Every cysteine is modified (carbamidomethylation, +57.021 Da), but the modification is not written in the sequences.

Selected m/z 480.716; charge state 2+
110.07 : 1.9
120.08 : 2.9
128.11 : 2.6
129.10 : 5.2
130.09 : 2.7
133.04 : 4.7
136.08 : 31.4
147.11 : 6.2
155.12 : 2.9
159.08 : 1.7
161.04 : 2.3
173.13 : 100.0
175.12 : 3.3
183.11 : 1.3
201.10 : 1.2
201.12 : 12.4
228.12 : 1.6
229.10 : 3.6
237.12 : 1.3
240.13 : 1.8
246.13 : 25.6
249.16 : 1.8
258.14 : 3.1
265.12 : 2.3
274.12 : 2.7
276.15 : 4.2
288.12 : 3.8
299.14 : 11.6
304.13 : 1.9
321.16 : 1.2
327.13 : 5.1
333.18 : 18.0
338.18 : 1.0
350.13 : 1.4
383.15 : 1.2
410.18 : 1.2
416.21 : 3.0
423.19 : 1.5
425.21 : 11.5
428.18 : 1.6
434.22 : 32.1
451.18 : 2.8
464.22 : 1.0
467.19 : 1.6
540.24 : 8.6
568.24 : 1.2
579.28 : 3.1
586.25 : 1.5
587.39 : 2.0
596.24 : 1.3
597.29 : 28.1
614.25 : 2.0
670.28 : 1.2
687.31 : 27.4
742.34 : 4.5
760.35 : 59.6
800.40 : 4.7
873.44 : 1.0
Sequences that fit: {"CLFDSYR": "very high, 99%"}
Formula: C42H61N11O13S
Explained intensity: 27%
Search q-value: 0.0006
Neutral mass: 959.417 Da
Order not shown by the fragments: none
Peak labels: 120.08 = Imm-F; 133.04 = a1; 136.08 = Imm-Y; 175.12 = y1; 246.13 = a2; 274.12 = b2; 321.16 = y2-NH3; 338.18 = y2; 350.13 = internal-FDS; 425.21 = y3; 540.24 = y4; 670.28 = y5-NH3; 687.31 = y5; 800.40 = y6

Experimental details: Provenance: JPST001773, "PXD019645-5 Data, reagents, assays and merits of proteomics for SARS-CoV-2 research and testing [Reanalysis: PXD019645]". Enzymatic digestion was performed using trypsin. Instrument of acquisition: Orbitrap Fusion Lumos.